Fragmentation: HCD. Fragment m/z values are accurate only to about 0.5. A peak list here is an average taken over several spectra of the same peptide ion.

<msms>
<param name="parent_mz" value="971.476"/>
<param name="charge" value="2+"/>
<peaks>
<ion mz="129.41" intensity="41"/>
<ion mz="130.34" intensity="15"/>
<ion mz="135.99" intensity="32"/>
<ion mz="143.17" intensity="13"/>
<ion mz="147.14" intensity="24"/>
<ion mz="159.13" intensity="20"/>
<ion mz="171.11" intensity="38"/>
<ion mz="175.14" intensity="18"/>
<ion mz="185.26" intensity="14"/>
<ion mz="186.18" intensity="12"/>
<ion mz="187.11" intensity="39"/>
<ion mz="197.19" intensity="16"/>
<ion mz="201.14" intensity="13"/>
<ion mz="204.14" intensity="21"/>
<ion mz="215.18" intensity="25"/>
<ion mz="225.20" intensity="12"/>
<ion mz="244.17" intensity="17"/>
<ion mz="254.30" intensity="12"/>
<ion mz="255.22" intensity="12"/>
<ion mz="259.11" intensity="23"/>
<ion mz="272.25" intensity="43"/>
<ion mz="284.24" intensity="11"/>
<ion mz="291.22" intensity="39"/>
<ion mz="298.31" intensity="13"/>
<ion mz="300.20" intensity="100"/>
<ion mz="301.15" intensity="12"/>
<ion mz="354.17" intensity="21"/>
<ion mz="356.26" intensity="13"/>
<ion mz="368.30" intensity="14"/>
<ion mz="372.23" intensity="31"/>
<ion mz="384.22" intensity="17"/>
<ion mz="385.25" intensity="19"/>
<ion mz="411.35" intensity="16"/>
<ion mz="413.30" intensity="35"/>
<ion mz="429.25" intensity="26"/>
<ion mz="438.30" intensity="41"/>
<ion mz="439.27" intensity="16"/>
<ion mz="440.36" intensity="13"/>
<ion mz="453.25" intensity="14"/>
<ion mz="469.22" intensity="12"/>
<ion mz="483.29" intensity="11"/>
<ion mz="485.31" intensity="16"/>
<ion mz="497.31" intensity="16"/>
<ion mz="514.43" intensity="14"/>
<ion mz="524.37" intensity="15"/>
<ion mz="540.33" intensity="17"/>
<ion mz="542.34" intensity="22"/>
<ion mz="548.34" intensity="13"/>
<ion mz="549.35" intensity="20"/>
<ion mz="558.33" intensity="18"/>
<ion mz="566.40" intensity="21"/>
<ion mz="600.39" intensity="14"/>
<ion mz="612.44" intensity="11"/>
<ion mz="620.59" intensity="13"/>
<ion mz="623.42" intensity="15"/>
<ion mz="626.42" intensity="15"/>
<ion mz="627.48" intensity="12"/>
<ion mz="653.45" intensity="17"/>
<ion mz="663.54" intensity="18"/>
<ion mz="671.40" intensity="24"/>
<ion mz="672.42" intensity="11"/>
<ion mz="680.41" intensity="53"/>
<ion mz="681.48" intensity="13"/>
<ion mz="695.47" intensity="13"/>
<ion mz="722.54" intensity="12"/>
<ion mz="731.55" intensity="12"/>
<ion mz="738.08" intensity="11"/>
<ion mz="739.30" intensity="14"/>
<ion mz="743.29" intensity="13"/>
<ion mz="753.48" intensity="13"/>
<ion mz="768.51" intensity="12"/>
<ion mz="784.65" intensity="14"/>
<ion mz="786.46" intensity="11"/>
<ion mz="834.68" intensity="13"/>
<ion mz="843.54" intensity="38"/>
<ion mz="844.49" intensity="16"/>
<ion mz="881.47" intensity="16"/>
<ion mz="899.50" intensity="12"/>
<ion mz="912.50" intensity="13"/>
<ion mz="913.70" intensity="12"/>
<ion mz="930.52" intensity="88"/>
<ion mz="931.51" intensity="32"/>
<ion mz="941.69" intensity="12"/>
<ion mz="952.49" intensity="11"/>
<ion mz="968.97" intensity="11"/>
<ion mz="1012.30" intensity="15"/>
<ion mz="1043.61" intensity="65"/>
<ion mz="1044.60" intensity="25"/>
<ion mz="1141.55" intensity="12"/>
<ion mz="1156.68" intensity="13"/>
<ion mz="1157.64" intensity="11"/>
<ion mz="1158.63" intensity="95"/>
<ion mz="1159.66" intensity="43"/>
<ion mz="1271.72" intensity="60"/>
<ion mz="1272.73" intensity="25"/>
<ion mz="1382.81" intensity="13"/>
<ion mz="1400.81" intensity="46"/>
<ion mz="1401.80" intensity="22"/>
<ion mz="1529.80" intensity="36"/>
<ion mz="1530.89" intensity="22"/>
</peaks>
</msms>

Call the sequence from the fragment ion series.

At charge 2+, a precursor m/z of 971.476 gives a neutral mass of 1940.937 Da.

The y-ion series, read from the C-terminus, with a start of 19.018 (water plus a proton):
y1 147.14: +128.12 = K/Q
y2 204.14: +57.00 = G
y3 291.22: +87.08 = S
y4 438.30: +147.08 = F
y5 566.40: +128.10 = K/Q
y6 680.41: +114.01 = N
y7 843.54: +163.13 = Y
y8 930.52: +86.98 = S
y9 1043.61: +113.09 = L/I
y10 1158.63: +115.02 = D
y11 1271.72: +113.09 = L/I
y12 1400.81: +129.09 = E
y13 1529.80: +128.99 = E
Step from the final y ion to the whole peptide (MH+): 412.14 = a gap of unknown composition

b ions read from the N-terminal end; the starting point is a proton (1.007):
b2 171.11: +170.10 = possibly A + V, or G + L/I (order not shown)
b3 300.20: +129.09 = E
b4 413.30: +113.10 = L/I
b5 542.34: +129.04 = E
b6 671.40: +129.06 = E
b8 899.50: +228.10 = possibly D + L/I, or E + V, or M + P, or N + N (order not shown)

Combined: {170.10}ELEELDLSYN(K/Q)FSG(K/Q). These steps give only the mass of each gap. Leu and Ile weigh the same, so both are written L.

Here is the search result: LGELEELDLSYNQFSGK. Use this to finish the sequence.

- LG: calculated 170.106, observed 170.10
The peptide's calculated mass is 1940.937 Da.

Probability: 99%
Explained peaks: immonium Y (135.99), a2+ (143.17), y1+ (147.14), b2+ (171.11), y2+ (204.14), a3+ (272.25), y3+ (291.22), b3+ (300.20), a4+ (385.25), b4+ (413.30), y4+ (438.30), y4+ M+1 (439.27), a5+ (514.43), b5-H2O+ (524.37), b5+ (542.34), y5-H2O+ (548.34), y5-NH3+ (549.35), y5+ (566.40), b6-H2O+ (653.45), b6+ (671.40), b6+ M+1 (672.42), y6+ (680.41), y6+ M+1 (681.48), y7+ (843.54), y7+ M+1 (844.49), b8-H2O+ (881.47), b8+ (899.50), y8-H2O+ (912.50), y8+ (930.52), y8+ M+1 (931.51), y9+ (1043.61), y9+ M+1 (1044.60), y10-NH3+ (1141.55), y10+ (1158.63), y10+ M+1 (1159.66), y11+ (1271.72), y11+ M+1 (1272.73), y12+ (1400.81), y12+ M+1 (1401.80), y13+ (1529.80), y13+ M+1 (1530.89)